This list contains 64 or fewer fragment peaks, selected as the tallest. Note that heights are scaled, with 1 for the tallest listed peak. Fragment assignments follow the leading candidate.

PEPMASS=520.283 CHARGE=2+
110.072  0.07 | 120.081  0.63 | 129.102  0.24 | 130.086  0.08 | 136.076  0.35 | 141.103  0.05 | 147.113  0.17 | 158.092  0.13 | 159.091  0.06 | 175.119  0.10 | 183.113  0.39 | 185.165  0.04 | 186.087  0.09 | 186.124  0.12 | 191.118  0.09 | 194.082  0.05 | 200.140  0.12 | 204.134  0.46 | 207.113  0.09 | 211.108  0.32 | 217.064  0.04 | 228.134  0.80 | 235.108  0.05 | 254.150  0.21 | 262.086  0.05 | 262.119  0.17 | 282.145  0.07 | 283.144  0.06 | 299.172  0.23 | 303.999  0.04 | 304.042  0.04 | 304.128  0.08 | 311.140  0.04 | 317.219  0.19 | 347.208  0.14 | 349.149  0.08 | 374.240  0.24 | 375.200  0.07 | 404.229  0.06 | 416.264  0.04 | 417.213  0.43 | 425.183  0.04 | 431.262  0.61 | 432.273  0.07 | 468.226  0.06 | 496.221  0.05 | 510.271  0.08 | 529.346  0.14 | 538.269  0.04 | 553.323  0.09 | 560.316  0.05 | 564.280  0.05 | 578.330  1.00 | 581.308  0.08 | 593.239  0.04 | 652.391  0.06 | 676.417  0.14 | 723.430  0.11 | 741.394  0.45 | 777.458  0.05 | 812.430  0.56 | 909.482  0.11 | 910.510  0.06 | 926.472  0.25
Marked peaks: y1 147.113 | y2 204.134 | y3 317.219 | y4 374.240 | y5 431.262 | y6 578.330 | y7 741.394 | y8 812.430 | y9 926.472 | b2 228.134 | b3 299.172 | y1-18 129.102 | y1-17 130.086 | y2-18 186.124 | b2-17 211.108 | b3-17 282.145 | a2 200.140 | internal NA-28 158.092 | internal NA 186.087 | internal AY-28 207.113 | internal AY 235.108 | internal FGG 262.119 | internal YF-28 283.144 | internal YF 311.140 | internal NAY 349.149 | internal FGGL 375.200 | internal YFGG 425.183 | internal NAYF 496.221 | immonium F 120.081 | immonium Y 136.076
Best candidate: LNAYFGGLGK - 99%
Formula: C49H74N12O13
Calculated monoisotopic mass: 1038.5498 Da
Bond coverage: 9 of 9

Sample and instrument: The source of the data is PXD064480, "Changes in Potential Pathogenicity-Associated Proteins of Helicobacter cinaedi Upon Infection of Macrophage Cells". The analysed material came from Helicobacter cinaedi CCUG 18818 = ATCC BAA-847. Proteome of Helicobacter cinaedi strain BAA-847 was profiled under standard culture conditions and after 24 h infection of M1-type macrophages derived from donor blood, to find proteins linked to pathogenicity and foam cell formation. Experimental condition: strain: ATCC BAA-847. Digestion enzyme: trypsin. The peptides were measured on Q Exactive HF.